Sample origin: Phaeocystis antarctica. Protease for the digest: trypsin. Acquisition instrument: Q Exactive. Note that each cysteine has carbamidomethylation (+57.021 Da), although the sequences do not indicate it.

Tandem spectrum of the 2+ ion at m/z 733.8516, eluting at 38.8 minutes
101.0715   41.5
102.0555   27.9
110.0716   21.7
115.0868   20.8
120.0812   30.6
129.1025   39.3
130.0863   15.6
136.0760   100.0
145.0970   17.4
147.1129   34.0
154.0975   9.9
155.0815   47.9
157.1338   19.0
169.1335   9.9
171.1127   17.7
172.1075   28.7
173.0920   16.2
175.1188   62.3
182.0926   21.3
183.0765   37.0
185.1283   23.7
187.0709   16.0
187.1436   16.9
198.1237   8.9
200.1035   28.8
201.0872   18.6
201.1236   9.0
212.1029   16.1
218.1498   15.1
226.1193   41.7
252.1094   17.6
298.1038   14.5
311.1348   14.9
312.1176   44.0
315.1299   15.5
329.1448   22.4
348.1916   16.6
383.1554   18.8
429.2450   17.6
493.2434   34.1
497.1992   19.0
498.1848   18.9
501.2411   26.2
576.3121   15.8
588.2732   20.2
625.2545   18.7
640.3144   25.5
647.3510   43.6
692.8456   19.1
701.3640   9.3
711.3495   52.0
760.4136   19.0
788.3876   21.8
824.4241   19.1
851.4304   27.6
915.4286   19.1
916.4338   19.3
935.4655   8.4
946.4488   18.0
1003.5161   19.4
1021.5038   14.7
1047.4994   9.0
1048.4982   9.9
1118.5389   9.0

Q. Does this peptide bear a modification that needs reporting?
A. Yes, specifically oxidation on M11.

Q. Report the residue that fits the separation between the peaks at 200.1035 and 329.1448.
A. Subtraction gives 129.0413, which matches the residue mass of glutamate (E) (129.0426).

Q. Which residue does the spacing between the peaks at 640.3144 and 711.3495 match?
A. For a gap of 71.0351, the match is alanine (A), with residue mass 71.0371.

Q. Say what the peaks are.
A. 101.0715 [a1] | 102.0555 [imm. E] | 120.0812 [imm. F] | 129.1025 [y1-H2O] | 130.0863 [y1-NH3] | 147.1129 [y1] | 172.1075 [a2] | 182.0926 [b2-H2O] | 183.0765 [b2-NH3] | 200.1035 [b2] | 201.1236 [y2-NH3] | 218.1498 [y2] | 311.1348 [b3-H2O] | 312.1176 [b3-NH3] | 315.1299 [internal ADQ] | 329.1448 [b3] | 383.1554 [b4-NH3] | 429.2450 [y5-CH4SO] | 493.2434 [y5] | 497.1992 [b5-H2O] | 498.1848 [b5-NH3] | 576.3121 [y6-CH4SO] | 625.2545 [b6-H2O] | 640.3144 [y6] | 647.3510 [y7-CH4SO] | 711.3495 [y7] | 935.4655 [y9-NH3] | 1003.5161 [y10-CH4SO]

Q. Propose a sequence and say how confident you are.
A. QAEADQIAFGM(ox)AAK
Conf.: 99%